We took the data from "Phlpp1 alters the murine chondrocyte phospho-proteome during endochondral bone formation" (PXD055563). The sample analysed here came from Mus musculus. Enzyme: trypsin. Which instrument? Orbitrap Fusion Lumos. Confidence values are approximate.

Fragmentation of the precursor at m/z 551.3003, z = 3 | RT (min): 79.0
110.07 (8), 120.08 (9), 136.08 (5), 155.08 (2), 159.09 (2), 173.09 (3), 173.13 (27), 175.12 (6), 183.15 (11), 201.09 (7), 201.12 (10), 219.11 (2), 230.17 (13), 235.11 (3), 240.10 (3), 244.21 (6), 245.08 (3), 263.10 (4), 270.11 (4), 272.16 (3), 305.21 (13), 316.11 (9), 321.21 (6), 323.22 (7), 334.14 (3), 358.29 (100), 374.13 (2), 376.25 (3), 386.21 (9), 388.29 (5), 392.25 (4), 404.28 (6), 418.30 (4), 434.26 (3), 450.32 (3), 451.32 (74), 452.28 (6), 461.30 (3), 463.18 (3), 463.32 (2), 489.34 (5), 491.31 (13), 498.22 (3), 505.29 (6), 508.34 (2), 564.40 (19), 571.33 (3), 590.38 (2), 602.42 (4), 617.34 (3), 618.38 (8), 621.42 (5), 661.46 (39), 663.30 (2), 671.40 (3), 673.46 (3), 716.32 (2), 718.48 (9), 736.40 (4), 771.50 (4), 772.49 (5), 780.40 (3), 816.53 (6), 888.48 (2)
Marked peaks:
- 120.08: imm. F
- 173.13: a2
- 201.12: b2
- 272.16: b3
- 305.21: tag ion
- 316.11: internal AED
- 334.14: internal DFA
- 451.32: y1
- 463.18: internal AEDF
- 498.22: b5-H2O
- 564.40: y2
- 661.46: y3
- 663.30: b6
- 716.32: b7-H2O
- 771.50: y4-H2O
- 772.49: y4-NH3
Candidate sequences: {"SLAEDFAEQPIK[+304.2071]": 0.99}
Formula: C68[13C]7H119N15[15N]2O24 | Explained intensity: 40% | Bonds covered: 6 of 11 | Source protein: Hypoxia up-regulated protein 1 (Hyou1, Q9JKR6) | Location: 159-170 | Neutral mass: 1650.879 Da